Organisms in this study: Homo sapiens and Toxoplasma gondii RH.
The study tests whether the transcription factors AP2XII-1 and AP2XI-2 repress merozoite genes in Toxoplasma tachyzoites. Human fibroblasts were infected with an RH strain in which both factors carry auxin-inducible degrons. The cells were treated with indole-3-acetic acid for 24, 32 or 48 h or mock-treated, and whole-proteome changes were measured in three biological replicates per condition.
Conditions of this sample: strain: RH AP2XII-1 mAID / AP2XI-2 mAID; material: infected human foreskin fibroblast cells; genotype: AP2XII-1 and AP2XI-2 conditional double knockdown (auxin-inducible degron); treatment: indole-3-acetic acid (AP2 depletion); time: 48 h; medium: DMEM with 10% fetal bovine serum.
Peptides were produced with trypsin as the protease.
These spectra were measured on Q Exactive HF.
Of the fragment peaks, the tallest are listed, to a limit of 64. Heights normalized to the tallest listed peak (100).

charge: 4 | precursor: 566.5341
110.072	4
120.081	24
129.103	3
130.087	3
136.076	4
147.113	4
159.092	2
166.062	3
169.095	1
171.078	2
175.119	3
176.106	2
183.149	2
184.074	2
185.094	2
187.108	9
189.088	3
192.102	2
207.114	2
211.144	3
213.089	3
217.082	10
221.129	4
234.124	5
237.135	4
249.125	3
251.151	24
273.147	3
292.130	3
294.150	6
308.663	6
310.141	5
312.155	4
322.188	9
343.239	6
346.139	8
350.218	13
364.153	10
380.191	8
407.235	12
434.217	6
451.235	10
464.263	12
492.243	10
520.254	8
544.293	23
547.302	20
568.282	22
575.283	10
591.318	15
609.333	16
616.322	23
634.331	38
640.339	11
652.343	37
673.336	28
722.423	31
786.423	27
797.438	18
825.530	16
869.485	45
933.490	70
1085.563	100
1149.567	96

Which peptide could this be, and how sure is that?
IHVNTSFTDVSEFLEHLM[+15.9949]K
Confidence: almost certain

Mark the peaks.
{"147.11": "y1", "294.15": "y2", "407.24": "y3", "544.29": "y4", "673.34": "y5", "786.42": "y6", "933.49": "y7", "1149.57": "y9", "575.28": "y9++", "251.15": "b2", "350.22": "b3", "464.26": "b4", "652.34": "b6", "129.10": "y1-H2O", "130.09": "y1-NH3", "722.42": "y6-CH4SO", "1085.56": "y9-CH4SO", "547.30": "b5-H2O", "634.33": "b6-H2O", "171.08": "int TS-H2O", "187.11": "int VS", "189.09": "int TS", "217.08": "int TD", "221.13": "int FT-CO", "237.14": "int HV", "249.13": "int FT", "346.14": "int FTD-H2O", "364.15": "int FTD", "110.07": "imm H", "120.08": "imm F"}

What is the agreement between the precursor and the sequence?
The theoretical value, m/z 566.5320, yields a relative error of +3.6 ppm.

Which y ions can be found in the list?
y1, y2, y3, y4, y5, y6, y7 and y9.

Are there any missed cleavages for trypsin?
No missed sites.

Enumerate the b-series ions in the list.
b2, b3, b4 and b6.